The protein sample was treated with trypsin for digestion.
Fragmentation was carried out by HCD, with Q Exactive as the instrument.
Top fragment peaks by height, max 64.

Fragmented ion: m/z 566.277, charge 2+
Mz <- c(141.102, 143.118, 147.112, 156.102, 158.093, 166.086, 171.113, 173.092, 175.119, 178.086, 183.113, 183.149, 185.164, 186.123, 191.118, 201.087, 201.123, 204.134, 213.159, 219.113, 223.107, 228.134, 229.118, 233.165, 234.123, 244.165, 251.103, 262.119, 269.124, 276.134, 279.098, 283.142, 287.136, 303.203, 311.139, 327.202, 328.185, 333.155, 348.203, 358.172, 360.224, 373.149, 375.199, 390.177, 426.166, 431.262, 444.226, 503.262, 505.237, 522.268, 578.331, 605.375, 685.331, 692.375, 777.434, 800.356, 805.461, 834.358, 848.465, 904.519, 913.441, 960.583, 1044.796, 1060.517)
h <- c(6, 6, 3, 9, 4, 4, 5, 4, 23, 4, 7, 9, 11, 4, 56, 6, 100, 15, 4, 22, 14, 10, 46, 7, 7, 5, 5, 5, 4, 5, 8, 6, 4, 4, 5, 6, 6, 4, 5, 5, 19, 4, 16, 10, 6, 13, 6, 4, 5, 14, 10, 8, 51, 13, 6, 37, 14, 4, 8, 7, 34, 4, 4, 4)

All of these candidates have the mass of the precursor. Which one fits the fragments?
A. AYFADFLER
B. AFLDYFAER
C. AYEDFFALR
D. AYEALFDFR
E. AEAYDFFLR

Best fit: B
The matched b and y ions number 2 for A, 8 for B, 2 for C, 2 for D and 3 for E.

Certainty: 99%
Labelled peaks: 191.118 is a(2); 685.331 is y(5); 800.356 is y(6); 913.441 is y(7); 175.119 is y(1); 219.113 is b(2); 375.199 is y(3); 522.268 is y(4); 426.166 is internal DYF; 505.237 is y(4)-NH3; 358.172 is y(3)-NH3; 158.093 is y(1)-NH3; 1060.517 is y(8); 287.136 is y(2)-NH3
Probable co-eluting peptide: DIVLNFAGVGK (2+), giving 147.112 is y(1); 204.134 is y(2); 229.118 is b(2); 303.203 is y(3); 328.185 is b(3); 360.224 is y(4); 431.262 is y(5); 578.331 is y(6); 692.375 is y(7); 805.461 is y(8)